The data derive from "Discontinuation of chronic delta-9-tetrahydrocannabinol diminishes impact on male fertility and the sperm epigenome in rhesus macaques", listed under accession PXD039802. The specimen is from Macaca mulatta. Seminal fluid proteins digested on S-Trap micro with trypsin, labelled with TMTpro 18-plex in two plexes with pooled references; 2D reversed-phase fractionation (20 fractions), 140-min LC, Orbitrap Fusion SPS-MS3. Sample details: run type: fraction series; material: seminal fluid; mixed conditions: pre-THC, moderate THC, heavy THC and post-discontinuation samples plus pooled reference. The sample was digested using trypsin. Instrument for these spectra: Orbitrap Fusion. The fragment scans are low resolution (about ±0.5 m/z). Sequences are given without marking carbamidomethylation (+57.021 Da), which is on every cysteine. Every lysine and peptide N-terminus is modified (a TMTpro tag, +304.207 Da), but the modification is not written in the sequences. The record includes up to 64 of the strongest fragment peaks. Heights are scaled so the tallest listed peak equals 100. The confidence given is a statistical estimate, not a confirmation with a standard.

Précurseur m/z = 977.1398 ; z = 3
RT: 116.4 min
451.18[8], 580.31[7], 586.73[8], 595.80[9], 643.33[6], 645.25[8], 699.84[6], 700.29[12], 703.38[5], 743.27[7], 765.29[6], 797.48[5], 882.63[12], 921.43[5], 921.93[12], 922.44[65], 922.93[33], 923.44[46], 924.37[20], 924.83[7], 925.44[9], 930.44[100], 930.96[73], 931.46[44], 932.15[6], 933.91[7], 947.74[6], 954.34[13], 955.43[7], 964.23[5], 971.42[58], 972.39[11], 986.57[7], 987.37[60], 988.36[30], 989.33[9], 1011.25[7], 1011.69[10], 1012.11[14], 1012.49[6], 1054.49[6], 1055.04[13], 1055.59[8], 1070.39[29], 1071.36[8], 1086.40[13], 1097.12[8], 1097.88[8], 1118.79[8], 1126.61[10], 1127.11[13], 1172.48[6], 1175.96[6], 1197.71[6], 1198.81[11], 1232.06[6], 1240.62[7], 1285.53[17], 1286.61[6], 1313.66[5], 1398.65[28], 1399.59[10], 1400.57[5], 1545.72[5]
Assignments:
- 451.18: y(3)
- 743.27: y(5)
- 765.29: b(11)²⁺
- 922.44: b(14)²⁺
- 971.42: parent-H2O³⁺
- 986.57: b(6)
- 987.37: y(7)
- 988.36: y(7) iso1
- 1011.69: b(16)-H2O²⁺
- 1086.40: y(8)
- 1172.48: b(8)
- 1285.53: b(9)
- 1286.61: b(9) iso1
- 1313.66: y(10)
- 1398.65: b(10)
- 1399.59: b(10) iso1
ID: TSDSQYDALIMSNLVPM(+15.99)YEEFR
Confidence in the match: 80%
Alternative assignments: TSDSQYDALIM(+15.99)SNLVPMYEEFR [20%]
Localization is not certain.
Measured neutral mass: 2928.398 Da